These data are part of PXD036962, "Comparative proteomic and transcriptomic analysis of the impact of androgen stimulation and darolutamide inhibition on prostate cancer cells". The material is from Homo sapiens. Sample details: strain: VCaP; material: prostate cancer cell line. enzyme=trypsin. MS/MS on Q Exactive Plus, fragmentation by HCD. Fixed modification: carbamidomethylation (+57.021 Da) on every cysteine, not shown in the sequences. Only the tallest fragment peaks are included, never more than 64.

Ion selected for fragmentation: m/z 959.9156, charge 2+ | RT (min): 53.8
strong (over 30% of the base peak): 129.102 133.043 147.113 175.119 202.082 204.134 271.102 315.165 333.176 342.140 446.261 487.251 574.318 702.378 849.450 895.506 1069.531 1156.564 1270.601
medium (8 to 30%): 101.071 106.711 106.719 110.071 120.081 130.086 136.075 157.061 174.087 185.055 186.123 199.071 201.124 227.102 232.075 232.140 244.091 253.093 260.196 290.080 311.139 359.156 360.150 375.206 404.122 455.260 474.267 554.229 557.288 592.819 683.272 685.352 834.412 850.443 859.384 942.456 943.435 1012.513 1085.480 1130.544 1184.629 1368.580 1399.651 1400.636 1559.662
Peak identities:
Imm-Q 101.071
Imm-F 120.081
y1-H2O 129.102
y1-NH3 130.086
Imm-C(cam) 133.043
Imm-Y 136.075
y1 147.113
a2 174.087
b2-NH3 185.055
y2-H2O 186.123
b2 202.082
y2 204.134
int AC 232.075
int EN 244.091
b3-H2O 271.102
int CE 290.080
int YF 311.139
y3-H2O 315.165
y3 333.176
b4-H2O 342.140
b4 360.150
int CEN 404.122
y4 446.261
y5-NH3 557.288
y5 574.318
y6-NH3 685.352
y6 702.378
y7 849.450
y15^2 859.384
y8 1012.513
y9 1069.531
y10 1156.564
y11 1270.601
y12 1399.651
y13 1559.662
Putative IDs:
1) NSSACENSGYFQQLEGK, firm
Precursor mass error: +0.2 ppm; Protein's organism: Homo sapiens